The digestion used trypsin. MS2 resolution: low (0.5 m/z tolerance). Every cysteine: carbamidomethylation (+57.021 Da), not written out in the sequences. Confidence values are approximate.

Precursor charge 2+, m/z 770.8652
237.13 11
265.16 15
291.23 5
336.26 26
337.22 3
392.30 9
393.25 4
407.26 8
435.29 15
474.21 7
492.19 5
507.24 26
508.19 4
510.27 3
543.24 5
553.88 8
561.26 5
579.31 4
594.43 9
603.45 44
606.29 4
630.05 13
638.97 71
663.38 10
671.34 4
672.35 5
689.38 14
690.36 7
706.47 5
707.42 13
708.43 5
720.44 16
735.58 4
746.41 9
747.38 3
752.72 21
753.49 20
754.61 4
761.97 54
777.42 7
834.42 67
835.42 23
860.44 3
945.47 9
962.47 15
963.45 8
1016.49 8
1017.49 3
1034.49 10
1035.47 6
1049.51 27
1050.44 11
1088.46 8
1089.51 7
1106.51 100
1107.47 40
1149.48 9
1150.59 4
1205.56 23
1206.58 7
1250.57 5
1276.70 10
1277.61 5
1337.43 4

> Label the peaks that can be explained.
  291.23 y3+
  392.30 y4+
  507.24 y5+
  606.29 y6+
  663.38 y7+
  777.42 y9+
  834.42 y10+
  962.47 y11+
  1049.51 y12+
  1106.51 y13+
  553.88 y13++
  1205.56 y14+
  603.45 y14++
  1276.70 y15+
  638.97 y15++
  265.16 b2+
  336.26 b3+
  435.29 b4+
  492.19 b5+
  579.31 b6+
  707.42 b7+
  1034.49 b12+
  1149.48 b13+
  1250.57 b14+
  945.47 y11-NH3+
  1088.46 y13-H2O+
  594.43 y14-H2O++
  630.05 y15-H2O++
  474.21 b5-H2O+
  561.26 b6-H2O+
  689.38 b7-H2O+
  746.41 b8-H2O+
  860.44 b10-H2O+
  1016.49 b12-H2O+
  237.13 a2+
  407.26 a4+
  720.44 y8+ or y16++
  761.97 precursor-H2O++
  508.19 y5+ iso1
  708.43 b7+ iso1
  835.42 y10+ iso1
  963.45 y11+ iso1
  1035.47 b12+ iso1
  1050.44 y12+ iso1
  1107.47 y13+ iso1
  1150.59 b13+ iso1
  1206.58 y14+ iso1
  1277.61 y15+ iso1

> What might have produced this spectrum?
TYAVGSQGGGGVDTSGK, probability 0.99

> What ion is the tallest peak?
Peak at m/z 1106.51, assigned y13+: the last 13 residues (GSQGGGGVDTSGK), charge 1+.

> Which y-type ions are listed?
y3, y4, y5, y6, y7, y9, y10, y11, y12, y13, y14 and y15.

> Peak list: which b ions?
b2, b3, b4, b5, b6, b7, b12, b13 and b14.

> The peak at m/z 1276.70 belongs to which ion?
Peak m/z 1276.70 -> y15+: the last 15 residues (AVGSQGGGGVDTSGK), charge 1+.